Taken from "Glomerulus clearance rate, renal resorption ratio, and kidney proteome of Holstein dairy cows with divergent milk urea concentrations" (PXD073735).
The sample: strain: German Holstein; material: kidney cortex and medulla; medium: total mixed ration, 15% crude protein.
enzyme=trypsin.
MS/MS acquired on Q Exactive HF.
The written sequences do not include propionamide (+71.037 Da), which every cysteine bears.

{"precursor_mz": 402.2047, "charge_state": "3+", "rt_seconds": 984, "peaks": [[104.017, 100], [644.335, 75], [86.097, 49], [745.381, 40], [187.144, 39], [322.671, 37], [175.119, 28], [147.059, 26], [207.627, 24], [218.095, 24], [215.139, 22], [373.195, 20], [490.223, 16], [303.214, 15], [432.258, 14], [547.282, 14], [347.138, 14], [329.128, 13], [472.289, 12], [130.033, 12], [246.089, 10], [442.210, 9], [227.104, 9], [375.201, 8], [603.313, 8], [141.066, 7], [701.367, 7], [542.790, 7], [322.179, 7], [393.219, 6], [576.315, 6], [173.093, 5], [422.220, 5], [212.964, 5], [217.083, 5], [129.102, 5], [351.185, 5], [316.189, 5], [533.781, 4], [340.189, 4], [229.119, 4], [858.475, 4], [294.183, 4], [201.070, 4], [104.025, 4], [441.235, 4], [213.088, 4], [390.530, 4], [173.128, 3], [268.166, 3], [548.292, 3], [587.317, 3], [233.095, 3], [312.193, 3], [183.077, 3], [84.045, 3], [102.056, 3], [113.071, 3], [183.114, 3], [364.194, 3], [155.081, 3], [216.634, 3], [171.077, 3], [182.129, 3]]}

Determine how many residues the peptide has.
Length: 10 residues.

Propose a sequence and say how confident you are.
CATITPDEKR - 99%

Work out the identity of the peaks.
175.119 = y1 | 303.214 = y2 | 432.258 = y3 | 216.634 = y3(2+) | 547.282 = y4 | 644.335 = y5 | 322.671 = y5(2+) | 745.381 = y6 | 373.195 = y6(2+) | 858.475 = y7 | 246.089 = b2 | 347.138 = b3 | 207.627 = y3-18(2+) | 364.194 = y6-18(2+) | 329.128 = b3-18 | 442.210 = b4-18 | 147.059 = a1 | 218.095 = a2 | 155.081 = internal AT-18 | 173.093 = internal AT | 187.144 = internal TI-28 | 213.088 = internal PD | 215.139 = internal TI | 294.183 = internal ITP-18 | 312.193 = internal ITP | 316.189 = internal TIT | 84.045 = immonium E-18 | 86.097 = immonium L/I | 102.056 = immonium E